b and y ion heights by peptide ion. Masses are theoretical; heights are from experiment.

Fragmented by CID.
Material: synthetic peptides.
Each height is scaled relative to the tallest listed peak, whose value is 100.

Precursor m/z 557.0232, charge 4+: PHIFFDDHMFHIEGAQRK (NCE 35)
BEGIN PEAKS
235.119 -- 28 b2
280.169 -- 5 y5++
344.690 -- 2 y6++
348.203 -- 5 b3
401.233 -- 15 y7++
431.272 -- 12 y3
436.701 -- 2 b7++
451.900 -- 21 y11+++
469.762 -- 5 y8++
475.545 -- 5 b11+++
490.242 -- 81 y12+++
495.271 -- 4 b4
502.310 -- 4 y4
505.230 -- 5 b8++
513.240 -- 4 b12+++
528.584 -- 10 y13+++
543.296 -- 11 y9++
570.750 -- 1 b9++
575.261 -- 2 b14+++
577.607 -- 10 y14+++
598.940 -- 3 b15+++
608.816 -- 14 y10++
626.630 -- 8 y15+++
642.340 -- 2 b5
644.284 -- 3 b10++
664.325 -- 100 y16+++
677.346 -- 6 y11++
688.374 -- 17 y6
693.660 -- 3 b17+++
710.011 -- 20 y17+++
712.814 -- 30 b11++
734.859 -- 3 y12++
757.367 -- 18 b6
769.356 -- 2 b12++
792.373 -- 6 y13++
801.458 -- 3 y7
833.877 -- 3 b13++
865.907 -- 14 y14++
872.394 -- 5 b7
939.441 -- 7 y15++
1287.562 -- 1 b10
END PEAKS

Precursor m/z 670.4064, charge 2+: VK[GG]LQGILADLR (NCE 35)
BEGIN PEAKS
288.203 -- 52 y2
342.214 -- 18 b2
403.230 -- 10 y3
455.298 -- 20 b3
474.267 -- 15 y4
583.356 -- 12 b4
587.351 -- 39 y5
620.872 -- 20 y10++
640.378 -- 4 b5
700.435 -- 7 y6
753.462 -- 18 b6
757.457 -- 53 y7
866.546 -- 13 b7
885.515 -- 46 y8
937.583 -- 9 b8
998.599 -- 100 y9
1052.610 -- 31 b9
1165.694 -- 4 b10
END PEAKS

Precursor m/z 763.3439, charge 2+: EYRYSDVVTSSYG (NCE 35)
BEGIN PEAKS
239.103 -- 17 y2
326.135 -- 11 y3
413.167 -- 13 y4
449.214 -- 7 b3
506.740 -- 6 b8++
514.214 -- 57 y5
557.264 -- 11 b9++
600.780 -- 11 b10++
612.278 -- 7 b4
613.283 -- 43 y6
617.291 -- 28 y11++
644.296 -- 19 b11++
698.823 -- 13 y12++
699.310 -- 48 b5
712.351 -- 31 y7
725.828 -- 69 b12++
814.337 -- 7 b6
827.378 -- 2 y8
913.405 -- 44 b7
914.410 -- 31 y9
1012.473 -- 100 b8
1077.474 -- 7 y10
1113.521 -- 39 b9
1200.553 -- 20 b10
1233.575 -- 6 y11
1287.585 -- 31 b11
END PEAKS

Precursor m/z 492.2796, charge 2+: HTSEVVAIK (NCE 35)
BEGIN PEAKS
147.113 -- 24 y1
215.655 -- 6 y4++
228.098 -- 6 b4++
239.114 -- 48 b2
260.197 -- 24 y2
327.166 -- 9 b6++
329.710 -- 6 y6++
331.234 -- 15 y3
362.685 -- 21 b7++
373.226 -- 6 y7++
419.227 -- 12 b8++
430.302 -- 18 y4
455.188 -- 18 b4
529.371 -- 12 y5
554.257 -- 15 b5
653.325 -- 18 b6
658.413 -- 9 y6
724.362 -- 52 b7
745.445 -- 100 y7
837.446 -- 61 b8
846.493 -- 64 y8
END PEAKS

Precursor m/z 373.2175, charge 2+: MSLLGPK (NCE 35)
BEGIN PEAKS
219.080 -- 12 b2
244.166 -- 1 y2
301.187 -- 16 y3
332.164 -- 4 b3
414.271 -- 8 y4
445.248 -- 4 b4
527.355 -- 42 y5
614.387 -- 100 y6
END PEAKS

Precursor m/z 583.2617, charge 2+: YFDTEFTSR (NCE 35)
BEGIN PEAKS
262.151 -- 5 y2
311.139 -- 27 b2
363.199 -- 11 y3
426.166 -- 17 b3
501.730 -- 1 y8++
510.267 -- 34 y4
527.214 -- 9 b4
639.310 -- 16 y5
656.256 -- 14 b5
740.357 -- 23 y6
803.325 -- 4 b6
855.384 -- 100 y7
904.372 -- 2 b7
991.404 -- 1 b8
1002.453 -- 7 y8
END PEAKS

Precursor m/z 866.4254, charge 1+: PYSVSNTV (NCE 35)
BEGIN PEAKS
261.123 -- 8 b2
348.155 -- 26 b3
420.209 -- 12 y4
447.224 -- 42 b4
519.277 -- 20 y5
534.256 -- 40 b5
606.309 -- 24 y6
648.299 -- 62 b6
749.346 -- 100 b7
769.373 -- 8 y7
END PEAKS

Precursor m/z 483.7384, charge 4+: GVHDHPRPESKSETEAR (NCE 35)
BEGIN PEAKS
246.156 -- 12 y2
294.156 -- 4 b3
375.199 -- 3 y3
400.202 -- 5 b7++
409.183 -- 24 b4
410.712 -- 6 y7++
414.211 -- 4 b11+++
430.553 -- 1 y11+++
443.222 -- 3 b12+++
448.728 -- 1 b8++
454.228 -- 14 y8++
462.904 -- 17 y12+++
476.246 -- 14 y4
508.590 -- 100 y13+++
513.249 -- 6 b9++
518.749 -- 3 y9++
546.242 -- 5 b5
546.933 -- 36 y14+++
556.765 -- 6 b10++
562.933 -- 8 b15+++
567.275 -- 6 y10++
586.612 -- 9 b16+++
592.619 -- 62 y15+++
605.289 -- 4 y5
620.813 -- 22 b11++
692.321 -- 9 y6
693.852 -- 19 y12++
762.382 -- 8 y13++
END PEAKS

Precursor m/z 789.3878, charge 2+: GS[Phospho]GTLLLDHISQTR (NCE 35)
BEGIN PEAKS
276.167 -- 11 y2
383.096 -- 3 b4
404.225 -- 10 y3
485.259 -- 4 y8++
487.721 -- 15 b9++
491.257 -- 32 y4
496.180 -- 2 b5
541.801 -- 6 y9++
544.263 -- 1 b10++
587.779 -- 4 b11++
598.343 -- 37 y10++
604.341 -- 15 y5
609.264 -- 2 b6
648.867 -- 11 y11++
651.808 -- 6 b12++
677.378 -- 100 y12++
702.332 -- 2 b13++
722.348 -- 18 b7
760.877 -- 26 y13++
837.375 -- 2 b8
856.427 -- 35 y7
969.511 -- 25 y8
974.434 -- 3 b9
1082.595 -- 28 y9
1087.518 -- 3 b10
1174.550 -- 4 b11
1195.679 -- 5 y10
1302.609 -- 5 b12
1403.657 -- 2 b13
END PEAKS

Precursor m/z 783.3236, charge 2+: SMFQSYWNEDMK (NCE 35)
BEGIN PEAKS
278.153 -- 6 y2
366.148 -- 9 b3
393.180 -- 15 y3
494.207 -- 11 b4
522.223 -- 10 y4
581.239 -- 14 b5
600.753 -- 5 y9++
636.266 -- 40 y5
674.287 -- 100 y10++
739.808 -- 5 y11++
744.302 -- 18 b6
822.345 -- 66 y6
930.381 -- 12 b7
985.408 -- 41 y7
1044.424 -- 7 b8
1072.440 -- 83 y8
1173.467 -- 10 b9
1200.499 -- 24 y9
1288.494 -- 8 b10
1347.567 -- 13 y10
1419.534 -- 7 b11
END PEAKS

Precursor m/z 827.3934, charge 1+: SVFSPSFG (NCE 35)
BEGIN PEAKS
310.140 -- 3 y3
407.193 -- 100 y4
421.208 -- 4 b4
494.225 -- 30 y5
518.261 -- 4 b5
605.293 -- 12 b6
641.293 -- 29 y6
752.361 -- 54 b7
END PEAKS

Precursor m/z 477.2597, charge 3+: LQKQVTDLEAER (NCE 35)
BEGIN PEAKS
175.119 -- 6 y1
242.150 -- 23 b2
252.624 -- 2 y4++
299.190 -- 5 b5++
304.162 -- 10 y2
309.166 -- 15 y5++
349.713 -- 19 b6++
366.680 -- 4 y6++
370.245 -- 2 b3
375.199 -- 76 y3
407.227 -- 44 b7++
417.204 -- 11 y7++
463.769 -- 15 b8++
498.303 -- 6 b4
504.241 -- 95 y4
528.290 -- 15 b9++
530.767 -- 4 y9++
563.809 -- 4 b10++
594.815 -- 100 y10++
597.372 -- 14 b5
617.325 -- 37 y5
628.330 -- 4 b11++
658.844 -- 20 y11++
698.420 -- 9 b6
732.352 -- 43 y6
813.446 -- 12 b7
833.400 -- 11 y7
926.531 -- 3 b8
932.468 -- 1 y8
1060.527 -- 3 y9
END PEAKS

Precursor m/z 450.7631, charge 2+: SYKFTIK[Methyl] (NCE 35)
BEGIN PEAKS
161.128 -- 8 y1
251.103 -- 10 b2
274.213 -- 3 y2
325.715 -- 34 y5++
375.260 -- 17 y3
379.198 -- 3 b3
407.247 -- 22 y6++
522.329 -- 95 y4
526.266 -- 7 b4
627.314 -- 2 b5
650.424 -- 100 y5
740.398 -- 8 b6
813.487 -- 1 y6
END PEAKS